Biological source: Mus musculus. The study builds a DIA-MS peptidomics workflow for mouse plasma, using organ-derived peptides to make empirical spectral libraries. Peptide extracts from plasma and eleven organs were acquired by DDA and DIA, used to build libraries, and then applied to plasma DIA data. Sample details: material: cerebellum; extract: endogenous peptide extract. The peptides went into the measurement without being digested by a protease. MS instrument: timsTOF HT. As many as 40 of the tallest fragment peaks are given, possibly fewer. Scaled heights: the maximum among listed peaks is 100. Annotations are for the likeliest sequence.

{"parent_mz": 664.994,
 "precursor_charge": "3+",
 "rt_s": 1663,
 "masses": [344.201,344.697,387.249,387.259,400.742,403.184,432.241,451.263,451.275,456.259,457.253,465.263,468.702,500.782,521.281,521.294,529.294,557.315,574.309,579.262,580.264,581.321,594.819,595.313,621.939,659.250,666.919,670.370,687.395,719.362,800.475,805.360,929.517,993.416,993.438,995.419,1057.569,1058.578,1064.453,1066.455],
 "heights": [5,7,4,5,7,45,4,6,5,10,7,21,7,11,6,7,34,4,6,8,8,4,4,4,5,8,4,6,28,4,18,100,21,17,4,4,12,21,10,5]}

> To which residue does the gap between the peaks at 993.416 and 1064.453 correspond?
A gap of 71.037 fits alanine (A), residue mass 71.037.

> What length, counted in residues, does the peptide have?
The peptide has 18 residues.

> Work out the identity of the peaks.
579.262 y(5); 805.360 y(7) +PE; 403.184 y(7)++; 468.702 y(8)++ +M; 993.416 y(9) +G; 1064.453 y(10) +A; 432.241 b(3) +QFR; 574.309 b(5) +AA; 687.395 b(6) +L; 344.201 b(6)++; 800.475 b(7) +L; 400.742 b(7)++; 929.517 b(8) +E; 465.263 b(8)++; 500.782 b(9)++ +A; 1057.569 b(10) +G; 529.294 b(10)++; 594.819 b(11)++ +M; 670.370 b(6)-NH3; 456.259 b(8)-H2O++; 659.250 int PESTED

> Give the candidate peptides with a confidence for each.
1) QFRAALLEAGMPESTEDK | 99%

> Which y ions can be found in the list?
y5, y7, y8, y9 and y10.

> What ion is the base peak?
The ion at m/z 805.360 is y(7), corresponding to the last 7 residues (PESTEDK), charge 1+.

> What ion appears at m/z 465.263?
m/z 465.263 is due to b(8)++, that is, the first 8 residues (QFRAALLE), charge 2+.